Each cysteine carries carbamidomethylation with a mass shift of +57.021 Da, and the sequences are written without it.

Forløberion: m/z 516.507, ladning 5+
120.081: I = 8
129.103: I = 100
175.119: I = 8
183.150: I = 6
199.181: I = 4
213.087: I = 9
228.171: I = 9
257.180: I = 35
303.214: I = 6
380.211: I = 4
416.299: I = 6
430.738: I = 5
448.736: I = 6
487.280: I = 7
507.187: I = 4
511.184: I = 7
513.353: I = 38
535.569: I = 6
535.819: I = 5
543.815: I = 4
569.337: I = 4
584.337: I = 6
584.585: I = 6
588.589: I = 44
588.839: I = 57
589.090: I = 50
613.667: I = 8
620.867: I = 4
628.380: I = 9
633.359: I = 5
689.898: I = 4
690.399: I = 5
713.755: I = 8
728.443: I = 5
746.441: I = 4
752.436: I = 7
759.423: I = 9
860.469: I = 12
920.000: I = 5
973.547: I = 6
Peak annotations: {"175.119": "y1 +R", "303.214": "y2 +K", "416.299": "y3 +I", "513.353": "y4 +P", "257.180": "y4++", "628.380": "y5 +D", "759.423": "y6 +M", "380.211": "y6++", "860.469": "y7 +T", "430.738": "y7++", "973.547": "y8 +L", "487.280": "y8++", "728.443": "y12++", "713.755": "y18+++", "228.171": "b2 +VK", "120.081": "Imm-F"}
Leading candidate: VKPDSKAFHLLQKLLTMDPIKR
Conf.: high, 90%
Alternative assignments: none
PTMs: none
Molecular formula: C118H200N32O30S
Calculated monoisotopic mass: 2577.4829 Da
Share of listed intensity explained: 33%
From protein: Cyclin-dependent kinase 8 (CDK8, P49336)
Residues: 302-323
Protein's organism: Homo sapiens
Order not fixed by the main ion series: V1-K2, P3-D4, S5-L10, L11-L14

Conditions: Sample source (organism): Homo sapiens. Digested with trypsin. The spectra were recorded with HCD fragmentation.